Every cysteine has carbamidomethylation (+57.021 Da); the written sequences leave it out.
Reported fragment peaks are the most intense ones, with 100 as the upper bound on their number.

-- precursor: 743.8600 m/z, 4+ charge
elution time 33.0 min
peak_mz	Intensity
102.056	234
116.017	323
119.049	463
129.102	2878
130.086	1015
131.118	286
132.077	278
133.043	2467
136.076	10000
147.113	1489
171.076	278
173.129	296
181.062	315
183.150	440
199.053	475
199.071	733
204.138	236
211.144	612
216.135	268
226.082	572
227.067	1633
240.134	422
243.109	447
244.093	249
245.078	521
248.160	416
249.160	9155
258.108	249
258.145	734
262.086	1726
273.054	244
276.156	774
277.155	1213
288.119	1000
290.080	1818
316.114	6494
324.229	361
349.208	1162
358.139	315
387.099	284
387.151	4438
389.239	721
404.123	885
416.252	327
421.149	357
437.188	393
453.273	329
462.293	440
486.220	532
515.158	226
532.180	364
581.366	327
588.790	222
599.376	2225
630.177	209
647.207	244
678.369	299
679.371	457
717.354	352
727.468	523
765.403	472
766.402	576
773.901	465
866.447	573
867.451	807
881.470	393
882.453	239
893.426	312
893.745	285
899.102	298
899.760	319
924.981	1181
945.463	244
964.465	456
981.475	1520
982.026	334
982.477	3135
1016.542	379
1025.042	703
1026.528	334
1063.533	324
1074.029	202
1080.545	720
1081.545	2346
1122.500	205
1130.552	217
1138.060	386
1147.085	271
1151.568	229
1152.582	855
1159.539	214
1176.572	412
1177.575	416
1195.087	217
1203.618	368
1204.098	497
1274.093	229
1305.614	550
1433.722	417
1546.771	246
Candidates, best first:
- YICENQDSISSKLKECCEKPLLEK selected as M+1 | leaning, 65%
- YICEN[+0.9840]QDSISSKLKECCEKPLLEK | doubtful, 10%
- YICENQ[+0.9840]DSISSKLKECCEKPLLEK | doubtful, 10%
Protein match: Albumin (ALB, P02768)
Peak assignments (top candidate):
102.06	immonium E
129.10	y_1-18
130.09	y_1-17
133.04	immonium C(cam)
136.08	immonium Y
147.11	y_1
183.15	internal PL-28
211.14	internal PL
216.14	internal SK
226.08	internal EN-18
243.11	internal NQ
244.09	internal EN
249.16	a_2
258.15	y_2-18
262.09	internal CE-28
276.16	y_2
277.16	b_2
290.08	internal CE
324.23	internal PLL
389.24	y_3
404.12	internal CEN
416.25	internal ISSK
437.19	b_3
453.27	internal PLLE
532.18	internal CENQ
581.37	y_5-18
588.79	y_9(2+)
599.38	y_5
717.35	y_11(2+)
727.47	y_6
773.90	y_12(2+)
881.47	y_14(2+)
899.10	y_22(3+)
924.98	y_15(2+)
1016.54	y_8
1025.04	y_17(2+)
1074.03	y_18-17(2+)
1138.06	y_19-17(2+)
1159.54	y_9-17
1176.57	y_9
1177.58	y_9 M+1
1195.09	y_20-17(2+)
1203.62	y_20(2+)
1305.61	y_10
1433.72	y_11

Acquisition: Organism(s): Homo sapiens. Culture supernatant (secretome) of primary HUVECs, protein digestion, shotgun LC-MS/MS on a Q Exactive orbitrap. Sample details: strain: HUVEC (primary human umbilical vein endothelial cells); treatment: untreated; method: shotgun LC-MS/MS, Q Exactive. Enzyme: trypsin. Fragmentation = HCD.